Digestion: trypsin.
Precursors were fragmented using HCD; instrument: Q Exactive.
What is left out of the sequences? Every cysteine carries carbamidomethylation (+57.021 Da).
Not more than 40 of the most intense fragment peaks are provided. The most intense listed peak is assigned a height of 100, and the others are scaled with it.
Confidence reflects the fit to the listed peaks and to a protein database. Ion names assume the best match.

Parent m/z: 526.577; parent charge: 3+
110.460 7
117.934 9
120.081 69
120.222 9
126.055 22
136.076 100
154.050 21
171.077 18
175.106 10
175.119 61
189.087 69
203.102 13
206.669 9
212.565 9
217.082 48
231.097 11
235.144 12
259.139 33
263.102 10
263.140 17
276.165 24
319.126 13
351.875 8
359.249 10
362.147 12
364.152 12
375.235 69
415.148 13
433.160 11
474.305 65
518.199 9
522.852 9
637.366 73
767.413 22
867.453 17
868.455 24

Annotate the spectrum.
[(175.119, "y1 +R"), (276.165, "y2 +T"), (375.235, "y3 +V"), (474.305, "y4 +V"), (637.366, "y5 +Y"), (867.453, "y7 +TE"), (217.082, "b2 +SE"), (433.160, "b4 +TD"), (259.139, "y2-NH3"), (415.148, "b4-H2O"), (189.087, "a2"), (203.102, "int. ET-CO"), (231.097, "int. ET"), (235.144, "int. YV-CO"), (263.102, "int. DF"), (263.140, "int. YV"), (364.152, "int. TDF"), (120.081, "F immonium"), (136.076, "Y immonium")]

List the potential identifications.
SETDFMTEYVVTR, probability 0.99

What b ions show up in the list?
b2 and b4.

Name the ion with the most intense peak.
You are looking at Y immonium at m/z 136.076, which corresponds to the immonium ion of tyrosine.